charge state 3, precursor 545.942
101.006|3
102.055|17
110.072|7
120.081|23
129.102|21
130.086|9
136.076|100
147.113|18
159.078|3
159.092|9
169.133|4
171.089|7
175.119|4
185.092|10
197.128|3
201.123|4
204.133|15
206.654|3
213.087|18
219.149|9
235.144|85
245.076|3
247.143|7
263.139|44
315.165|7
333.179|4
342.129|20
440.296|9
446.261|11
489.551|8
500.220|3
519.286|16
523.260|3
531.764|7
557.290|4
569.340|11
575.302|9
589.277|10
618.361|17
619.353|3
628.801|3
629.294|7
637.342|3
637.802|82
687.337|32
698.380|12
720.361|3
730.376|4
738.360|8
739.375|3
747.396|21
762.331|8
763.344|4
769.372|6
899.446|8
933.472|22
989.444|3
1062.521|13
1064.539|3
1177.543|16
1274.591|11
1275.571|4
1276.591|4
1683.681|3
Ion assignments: 147.113 -> y1; 519.286 -> y4; 618.361 -> y5; 747.396 -> y6; 933.472 -> y7; 1062.521 -> y8; 531.764 -> y8^2; 1177.543 -> y9; 589.277 -> y9^2; 1274.591 -> y10; 637.802 -> y10^2; 687.337 -> y11^2; 263.139 -> b2; 129.102 -> y1-H2O; 130.086 -> y1-NH3; 730.376 -> y6-NH3; 628.801 -> y10-H2O^2; 629.294 -> y10-NH3^2; 235.144 -> a2; 169.133 -> int(VP-CO); 185.092 -> int(PD-CO); 197.128 -> int(VP); 213.087 -> int(PD); 245.076 -> int(DE); 342.129 -> int(PDE); 102.055 -> imm E; 136.076 -> imm Y; 159.092 -> imm W
Hits:
1) VYVPDEWEVSREK (probable)
Mods: none
Chemical formula: C74H110N18O24
Cleavages seen: 9 of 12
Protein match: Insulin receptor (INSR, P06213)
Position in protein: 1010-1022
Order not shown by the fragments: V1-Y2, S10-E12

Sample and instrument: Sample from Homo sapiens. The peptide ions were fragmented by HCD.